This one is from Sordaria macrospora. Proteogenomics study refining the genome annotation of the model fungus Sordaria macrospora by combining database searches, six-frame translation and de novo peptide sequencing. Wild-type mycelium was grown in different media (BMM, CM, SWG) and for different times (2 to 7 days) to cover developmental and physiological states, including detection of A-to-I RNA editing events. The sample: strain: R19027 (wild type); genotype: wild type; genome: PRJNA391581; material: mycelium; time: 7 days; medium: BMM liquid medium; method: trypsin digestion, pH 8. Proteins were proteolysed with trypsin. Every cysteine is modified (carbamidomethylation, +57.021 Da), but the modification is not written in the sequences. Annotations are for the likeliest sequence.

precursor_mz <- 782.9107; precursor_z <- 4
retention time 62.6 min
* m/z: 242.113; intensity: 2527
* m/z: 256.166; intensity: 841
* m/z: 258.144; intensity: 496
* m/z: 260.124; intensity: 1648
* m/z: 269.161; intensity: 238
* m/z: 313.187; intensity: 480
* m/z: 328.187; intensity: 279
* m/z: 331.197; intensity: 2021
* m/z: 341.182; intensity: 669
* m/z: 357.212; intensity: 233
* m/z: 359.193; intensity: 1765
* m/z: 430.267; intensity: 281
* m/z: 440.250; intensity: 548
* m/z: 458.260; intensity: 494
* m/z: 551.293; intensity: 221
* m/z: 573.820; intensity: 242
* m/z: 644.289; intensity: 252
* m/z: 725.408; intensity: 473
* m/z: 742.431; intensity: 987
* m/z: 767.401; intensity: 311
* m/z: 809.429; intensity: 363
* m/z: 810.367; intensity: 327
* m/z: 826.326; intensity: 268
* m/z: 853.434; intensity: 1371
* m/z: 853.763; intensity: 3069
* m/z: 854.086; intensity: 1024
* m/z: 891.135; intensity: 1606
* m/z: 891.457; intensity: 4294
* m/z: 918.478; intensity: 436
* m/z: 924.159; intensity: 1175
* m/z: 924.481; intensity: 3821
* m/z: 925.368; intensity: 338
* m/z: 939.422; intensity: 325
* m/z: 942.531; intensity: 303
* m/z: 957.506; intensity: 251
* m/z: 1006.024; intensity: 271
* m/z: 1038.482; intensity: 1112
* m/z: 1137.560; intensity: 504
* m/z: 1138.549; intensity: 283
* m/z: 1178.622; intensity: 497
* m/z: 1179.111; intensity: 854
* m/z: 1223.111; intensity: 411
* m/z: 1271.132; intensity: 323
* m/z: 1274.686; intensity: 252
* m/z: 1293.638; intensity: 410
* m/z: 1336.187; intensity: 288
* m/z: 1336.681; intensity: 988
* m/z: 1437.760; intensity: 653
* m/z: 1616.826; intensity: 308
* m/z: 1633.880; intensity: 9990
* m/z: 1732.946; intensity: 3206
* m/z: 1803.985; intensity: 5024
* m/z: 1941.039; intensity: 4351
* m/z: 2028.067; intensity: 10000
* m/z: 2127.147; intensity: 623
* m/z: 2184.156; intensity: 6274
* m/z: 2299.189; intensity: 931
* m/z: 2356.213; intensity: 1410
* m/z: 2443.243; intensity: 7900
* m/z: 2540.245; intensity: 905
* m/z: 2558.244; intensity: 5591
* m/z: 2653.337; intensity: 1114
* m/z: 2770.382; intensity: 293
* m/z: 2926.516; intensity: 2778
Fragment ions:
ion	m/z
b3-H2O+	242.113
GVV internal	256.166
TGV internal	258.144
b3+	260.124
VLD internal	328.187
a4+	331.197
b4-H2O+	341.182
TGVV internal	357.212
b4+	359.193
a5+	430.267
b5-H2O+	440.250
b5+	458.260
y10++	573.820
y6-NH3+	725.408
y6+	742.431
y24+++	853.434
y24+++ 13C	853.763
y25+++	891.135
y26+++	924.159
y18-NH3++	1006.024
y22++	1178.622
y24-NH3++	1271.132
y11+	1274.686
y25++	1336.187
y12+	1437.760
y14+	1633.880
y15+	1732.946
y16+	1803.985
y17+	1941.039
y18+	2028.067
y19+	2127.147
y20+	2184.156
y21+	2299.189
y22+	2356.213
y23+	2443.243
y24-H2O+	2540.245
y24+	2558.244
y25-H2O+	2653.337
y28+	2926.516
Proposed peptide: TTGVVLDSGDGVSHAVPVYQGFTVPNSIRR - very strong
Modifications: none | Theoretical neutral mass: 3127.6051 Da | Error: +2.8 ppm | Matched intensity: 82% | Cleavages seen: 19 of 29 | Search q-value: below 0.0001 | Source protein: Actin-like protein (SMACR_07827, A0A8S8ZSI6) | Protein positions: 151-180